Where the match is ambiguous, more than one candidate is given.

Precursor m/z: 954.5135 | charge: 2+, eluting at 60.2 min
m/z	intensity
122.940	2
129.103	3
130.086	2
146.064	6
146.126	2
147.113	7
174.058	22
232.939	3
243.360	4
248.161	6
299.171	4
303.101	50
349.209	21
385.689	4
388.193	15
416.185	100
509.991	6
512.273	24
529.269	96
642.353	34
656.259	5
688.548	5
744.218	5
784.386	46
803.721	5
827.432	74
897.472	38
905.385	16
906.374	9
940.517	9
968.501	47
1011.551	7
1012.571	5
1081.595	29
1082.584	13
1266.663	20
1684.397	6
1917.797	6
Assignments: y1 +K 147.11, y2 +T 248.16, y3 +T 349.21, y4 +Y 512.27, y7 +NSA 784.39, y8 +I 897.47, y9 +A 968.50, y10 +I 1081.60, y12 +NA 1266.66, b1 +(+42.01)-M 174.06, b2 +E 303.10, b3 +L 416.19, b4 +L 529.27, b5 +I 642.35, b7 +NA 827.43, b8 +I 940.52, b9 +A 1011.55, y1-18 129.10, y1-17 130.09, a1 146.06, a3 388.19, internal INA 299.17
Ranking:
1. (+42.01)-MELLINAIAINSAYTTK [99%]
Molecular formula: C85H142N20O27S
Error: +2.6 ppm
Share of listed intensity explained: 87%
Organism: Homo sapiens
Residues whose order the peaks leave open: N6-A7, N11-A13

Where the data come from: Biological source: Homo sapiens. Which fragmentation method? HCD.